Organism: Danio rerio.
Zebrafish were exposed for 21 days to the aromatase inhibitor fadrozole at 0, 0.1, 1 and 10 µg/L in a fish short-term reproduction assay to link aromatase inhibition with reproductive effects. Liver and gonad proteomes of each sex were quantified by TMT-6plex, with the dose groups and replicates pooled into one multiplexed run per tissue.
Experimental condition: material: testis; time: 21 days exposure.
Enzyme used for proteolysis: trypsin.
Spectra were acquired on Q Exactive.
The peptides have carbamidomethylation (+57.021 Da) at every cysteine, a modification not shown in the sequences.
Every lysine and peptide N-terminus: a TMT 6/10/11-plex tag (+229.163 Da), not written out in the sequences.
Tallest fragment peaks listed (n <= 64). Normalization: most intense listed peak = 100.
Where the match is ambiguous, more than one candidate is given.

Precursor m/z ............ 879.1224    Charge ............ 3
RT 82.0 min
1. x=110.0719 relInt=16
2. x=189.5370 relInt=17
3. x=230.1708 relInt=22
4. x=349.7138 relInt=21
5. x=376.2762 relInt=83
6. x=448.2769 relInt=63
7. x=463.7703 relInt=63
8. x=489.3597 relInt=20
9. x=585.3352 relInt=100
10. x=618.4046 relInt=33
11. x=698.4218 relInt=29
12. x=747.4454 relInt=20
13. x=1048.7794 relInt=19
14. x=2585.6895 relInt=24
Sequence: AFHLLDADNSGFIEEEELK
Confidence: 0.90
Next best: none
Modified residues: only the fixed ones; Molecular formula: C113[13C]8H185N25[15N]2O38; Theoretical neutral mass: 2634.3583 Da; Mass error: -4.9 ppm; Matched intensity: 89%; Backbone bonds with an ion: 8 of 18; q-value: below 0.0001
Assigned peaks: y1 (376.2762), y2 (489.3597), y3 (618.4046), y4 (747.4454), b2 (448.2769), b3 (585.3352), b4 (698.4218), b4²⁺ (349.7138), b6²⁺ (463.7703), imm H (110.0719), cleaved tag (230.1708)